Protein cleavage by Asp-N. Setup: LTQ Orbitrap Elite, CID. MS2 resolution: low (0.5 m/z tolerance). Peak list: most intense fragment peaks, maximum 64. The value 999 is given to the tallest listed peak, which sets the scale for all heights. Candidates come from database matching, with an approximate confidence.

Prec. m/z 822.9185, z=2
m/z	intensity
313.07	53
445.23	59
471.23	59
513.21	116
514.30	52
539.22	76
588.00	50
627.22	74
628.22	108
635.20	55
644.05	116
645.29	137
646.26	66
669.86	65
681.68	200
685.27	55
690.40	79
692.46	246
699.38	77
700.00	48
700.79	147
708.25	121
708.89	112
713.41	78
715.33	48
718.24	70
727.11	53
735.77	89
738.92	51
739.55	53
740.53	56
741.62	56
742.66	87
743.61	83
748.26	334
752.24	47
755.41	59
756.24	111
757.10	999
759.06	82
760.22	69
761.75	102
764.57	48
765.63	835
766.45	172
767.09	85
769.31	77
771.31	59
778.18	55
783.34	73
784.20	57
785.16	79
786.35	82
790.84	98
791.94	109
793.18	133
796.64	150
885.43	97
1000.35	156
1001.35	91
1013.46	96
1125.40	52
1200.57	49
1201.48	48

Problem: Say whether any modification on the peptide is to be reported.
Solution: None to report.

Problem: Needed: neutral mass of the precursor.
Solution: Taking the proton mass 1.00728 off the m/z and then multiplying by 2 gives 1643.822 Da.

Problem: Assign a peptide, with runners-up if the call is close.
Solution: DELKAKAEDAERRN
Confidence in the match: very strong

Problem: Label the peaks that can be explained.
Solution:
- y3, 445.23
- b5-H2O, 539.22
- y5-H2O, 627.22
- y5-NH3, 628.22
- y5, 645.29
- y5 iso1, 646.26
- b6, 685.27
- y12++, 700.79
- b7, 756.24
- b13++, 757.10
- y13++, 765.63
- b8, 885.43
- b9, 1000.35
- b9 iso1, 1001.35
- b11, 1200.57

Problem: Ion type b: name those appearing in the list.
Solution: b6, b7, b8, b9, b11 and b13.

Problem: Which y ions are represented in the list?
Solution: y3, y5, y12 and y13.

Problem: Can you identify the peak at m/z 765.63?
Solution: m/z 765.63 corresponds to y13++, i.e. the last 13 residues (ELKAKAEDAERRN), charge 2+.

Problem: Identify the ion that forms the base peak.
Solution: At m/z 757.10 the ion is b13++, which denotes the first 13 residues (DELKAKAEDAERR), charge 2+.